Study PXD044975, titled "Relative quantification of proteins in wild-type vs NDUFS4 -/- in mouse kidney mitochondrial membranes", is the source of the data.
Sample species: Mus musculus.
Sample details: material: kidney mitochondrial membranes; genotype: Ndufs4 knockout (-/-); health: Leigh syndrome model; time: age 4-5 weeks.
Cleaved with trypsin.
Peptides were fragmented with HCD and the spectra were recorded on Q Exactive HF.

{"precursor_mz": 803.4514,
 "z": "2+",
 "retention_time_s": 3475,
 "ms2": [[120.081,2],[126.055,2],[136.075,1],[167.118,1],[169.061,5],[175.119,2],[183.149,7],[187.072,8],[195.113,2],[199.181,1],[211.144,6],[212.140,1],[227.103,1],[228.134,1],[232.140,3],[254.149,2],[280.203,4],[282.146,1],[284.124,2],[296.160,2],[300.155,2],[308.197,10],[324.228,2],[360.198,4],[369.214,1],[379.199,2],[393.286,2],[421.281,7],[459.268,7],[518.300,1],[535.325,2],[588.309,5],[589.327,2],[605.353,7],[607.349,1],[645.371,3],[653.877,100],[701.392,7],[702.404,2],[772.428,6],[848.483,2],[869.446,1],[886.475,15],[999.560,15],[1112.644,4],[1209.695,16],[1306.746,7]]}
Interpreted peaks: y1+ +R (175.119) | y2+ +G (232.140) | y3+ +Q (360.198) | y4+ +V (459.268) | y5+ +E (588.309) | y6+ +L (701.392) | y7+ +A (772.428) | y8+ +N (886.475) | y9+ +L (999.560) | y10+ +I (1112.644) | y11+ +P (1209.695) | y11++ (605.353) | y12+ +P (1306.746) | y12++ (653.877) | b2+ +EG (187.072) | b3+ +L (300.155) | b6+ +PPI (607.349) | y8-NH3+ (869.446) | y12-NH3++ (645.371) | b2-H2O+ (169.061) | b3-H2O+ (282.146) | b4-H2O+ (379.199) | int. PP-CO (167.118) | int. LP-CO (183.149) | int. PP (195.113) | int. LP (211.144) | int. LN (228.134) | int. LPP (308.197) | int. PIL (324.228) | int. LPPI (421.281) | int. PPILN (535.325)
First choice: EGLPPILNALEVQGR
How sure: 99%
Chemical formula: C71H120N20O22 | Intensity explained: 90% | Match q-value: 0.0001 | Organism: Mus musculus | Observed mass: 1604.888 Da | Peptide ends: one end was not made by the enzyme